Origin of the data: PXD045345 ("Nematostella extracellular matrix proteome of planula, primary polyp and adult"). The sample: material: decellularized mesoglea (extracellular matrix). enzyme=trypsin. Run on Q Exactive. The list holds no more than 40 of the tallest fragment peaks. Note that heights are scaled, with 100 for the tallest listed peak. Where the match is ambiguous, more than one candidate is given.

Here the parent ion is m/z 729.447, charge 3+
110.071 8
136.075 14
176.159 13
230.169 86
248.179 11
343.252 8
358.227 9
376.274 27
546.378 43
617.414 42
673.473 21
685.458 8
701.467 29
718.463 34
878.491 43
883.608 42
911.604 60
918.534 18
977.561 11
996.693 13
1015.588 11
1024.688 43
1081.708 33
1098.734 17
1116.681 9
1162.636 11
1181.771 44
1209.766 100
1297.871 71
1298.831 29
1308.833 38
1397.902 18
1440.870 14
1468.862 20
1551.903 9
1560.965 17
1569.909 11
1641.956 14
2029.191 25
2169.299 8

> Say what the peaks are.
376.274 [y1] | 546.378 [y3] | 617.414 [y4] | 718.463 [y5] | 878.491 [y6] | 977.561 [y7] | 1162.636 [y9] | 701.467 [b2] | 911.604 [b4] | 1024.688 [b5] | 1081.708 [b6] | 1209.766 [b7] | 1308.833 [b8] | 1468.862 [b9] | 1569.909 [b10] | 1551.903 [b10-H2O] | 673.473 [a2] | 883.608 [a4] | 996.693 [a5] | 1181.771 [a7] | 1440.870 [a9] | 230.169 [whole tag]

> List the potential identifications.
(tmt)-NK(tmt)PIIGQVC(cam)TALGK(tmt) (0.99)

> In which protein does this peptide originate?
LIM zinc-binding domain-containing protein (NEMVEDRAFT_v1g104924, A7S548), residues 30 to 43.